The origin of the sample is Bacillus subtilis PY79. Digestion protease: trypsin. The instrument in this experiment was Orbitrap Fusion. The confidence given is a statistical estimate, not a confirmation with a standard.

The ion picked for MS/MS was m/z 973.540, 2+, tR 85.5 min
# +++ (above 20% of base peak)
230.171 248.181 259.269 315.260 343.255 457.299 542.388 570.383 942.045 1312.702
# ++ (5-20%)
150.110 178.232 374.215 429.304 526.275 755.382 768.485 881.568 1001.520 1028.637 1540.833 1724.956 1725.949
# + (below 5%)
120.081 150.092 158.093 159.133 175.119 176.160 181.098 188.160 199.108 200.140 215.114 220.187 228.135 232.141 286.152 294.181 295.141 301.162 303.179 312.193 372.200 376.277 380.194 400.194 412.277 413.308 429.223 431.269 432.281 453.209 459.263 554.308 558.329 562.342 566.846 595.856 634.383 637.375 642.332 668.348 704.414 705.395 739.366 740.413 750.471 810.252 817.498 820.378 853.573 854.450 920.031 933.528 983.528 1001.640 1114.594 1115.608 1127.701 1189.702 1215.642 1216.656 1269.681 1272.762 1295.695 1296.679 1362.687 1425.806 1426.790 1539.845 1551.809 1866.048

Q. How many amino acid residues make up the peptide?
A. 17 amino acid residues.

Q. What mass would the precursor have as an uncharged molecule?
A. From (m/z − 1.00728) × 2 we get 1945.065 Da.

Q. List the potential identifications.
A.
* [TMT6plex]-INIPTIFVSGGPM[Oxidation]AAGR, secure

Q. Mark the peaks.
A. imm F (120.081), y1-NH3 (158.093), y1 (175.119), y2-NH3 (215.114), cleaved tag (230.171), y2 (232.141), y3-NH3 (286.152), internal IPT-H2O (294.181), y3 (303.179), internal IPT (312.193), a1 (315.260), b1 (343.255), y4 (374.215), a2 (429.304), b2 (457.299), internal PTIF (459.263), a3 (542.388), y6-CH4SO (554.308), internal PTIFV (558.329), b3 (570.383), y8-CH4SO (668.348), b5-H2O (750.471), y9-CH4SO (755.382), b5 (768.485), a6 (853.573), y10-CH4SO (854.450), b6 (881.568), y11-CH4SO (1001.520), b7 (1028.637), b8 (1127.701), y14-CH4SO (1312.702)